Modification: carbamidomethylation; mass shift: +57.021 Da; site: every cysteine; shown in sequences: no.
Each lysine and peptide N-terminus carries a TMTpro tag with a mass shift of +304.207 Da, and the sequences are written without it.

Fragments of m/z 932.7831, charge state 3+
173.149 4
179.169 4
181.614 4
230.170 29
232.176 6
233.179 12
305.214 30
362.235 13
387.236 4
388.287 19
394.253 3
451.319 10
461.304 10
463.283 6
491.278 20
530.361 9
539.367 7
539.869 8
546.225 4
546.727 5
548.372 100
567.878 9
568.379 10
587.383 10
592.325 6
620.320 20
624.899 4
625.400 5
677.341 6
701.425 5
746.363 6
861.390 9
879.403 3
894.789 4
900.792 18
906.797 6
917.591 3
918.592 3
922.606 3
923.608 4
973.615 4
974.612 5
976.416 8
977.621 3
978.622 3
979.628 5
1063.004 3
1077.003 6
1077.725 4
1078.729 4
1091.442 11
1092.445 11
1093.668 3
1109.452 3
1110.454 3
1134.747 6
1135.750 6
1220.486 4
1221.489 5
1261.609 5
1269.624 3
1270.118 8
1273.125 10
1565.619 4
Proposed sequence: GEEGS(+79.97)DDDETENGPKPK
Conf.: high
Next best: none found
PTMs: phosphorylation on S5
Formula: C95[13C]21H186N23[15N]6O47P
Monoisotopic mass: 2795.3320 Da
Mass error: -1.6 ppm
Intensity explained: 62%
Backbone bonds with an ion: 9 of 16
Order taken from the database: S5-E11, P14-K15
Ions assigned: 305.21 is intact tag | 362.24 is b1+ | 451.32 is y1+ | 463.28 is a2+ | 491.28 is b2+ | 530.36 is y2-H2O+ | 539.37 is y4++ | 539.87 is y4++ isotope | 548.37 is y2+ | 567.88 is y5++ | 568.38 is y5++ isotope | 587.38 is internal GPK | 592.33 is a3+ | 620.32 is b3+ | 624.90 is y6++ | 625.40 is y6++ isotope | 677.34 is b4+ | 701.43 is internal NGPK | 746.36 is b5-H3PO4+ | 861.39 is b6-H3PO4+ | 976.42 is b7-H3PO4+ | 1077.73 is y4+ | 1078.73 is y4+ isotope | 1091.44 is b8-H3PO4+ | 1092.45 is b8-H3PO4+ isotope | 1134.75 is y5+ | 1135.75 is y5+ isotope | 1220.49 is b9-H3PO4+ | 1221.49 is b9-H3PO4+ isotope

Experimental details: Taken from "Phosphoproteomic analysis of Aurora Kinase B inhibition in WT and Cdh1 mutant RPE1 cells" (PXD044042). Sample origin: Homo sapiens. Sample conditions: strain: RPE1; material: cells; tmt mix: wild type and Cdh1 mutant, barasertib and untreated. Protease: trypsin. Fragmentation: HCD; instrument: Orbitrap Eclipse.